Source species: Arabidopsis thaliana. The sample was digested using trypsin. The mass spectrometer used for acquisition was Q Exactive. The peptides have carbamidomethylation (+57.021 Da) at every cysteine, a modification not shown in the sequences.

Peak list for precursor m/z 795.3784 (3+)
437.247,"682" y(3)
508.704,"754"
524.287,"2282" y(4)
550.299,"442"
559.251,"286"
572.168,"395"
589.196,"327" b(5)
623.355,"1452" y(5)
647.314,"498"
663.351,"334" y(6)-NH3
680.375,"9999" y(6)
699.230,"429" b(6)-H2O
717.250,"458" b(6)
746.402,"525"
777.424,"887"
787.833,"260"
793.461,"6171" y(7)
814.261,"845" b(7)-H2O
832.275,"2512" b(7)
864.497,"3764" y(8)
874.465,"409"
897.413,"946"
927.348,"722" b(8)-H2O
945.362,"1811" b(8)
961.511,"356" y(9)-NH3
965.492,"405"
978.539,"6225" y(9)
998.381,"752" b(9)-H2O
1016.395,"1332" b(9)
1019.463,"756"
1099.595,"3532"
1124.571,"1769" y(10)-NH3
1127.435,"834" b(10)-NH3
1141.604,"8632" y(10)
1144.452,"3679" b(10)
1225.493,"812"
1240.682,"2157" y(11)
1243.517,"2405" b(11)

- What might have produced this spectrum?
  WDGDDQDLAQVYNALGVSYVR - 99%

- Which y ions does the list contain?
  y3, y4, y5, y6, y7, y8, y9, y10 and y11.

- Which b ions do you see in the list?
  b5, b6, b7, b8, b9, b10 and b11.

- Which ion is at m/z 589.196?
  m/z 589.196: b(5), the first 5 residues (WDGDD), charge 1+.

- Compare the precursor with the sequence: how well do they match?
  Expected m/z 795.3766; deviation +2.2 ppm.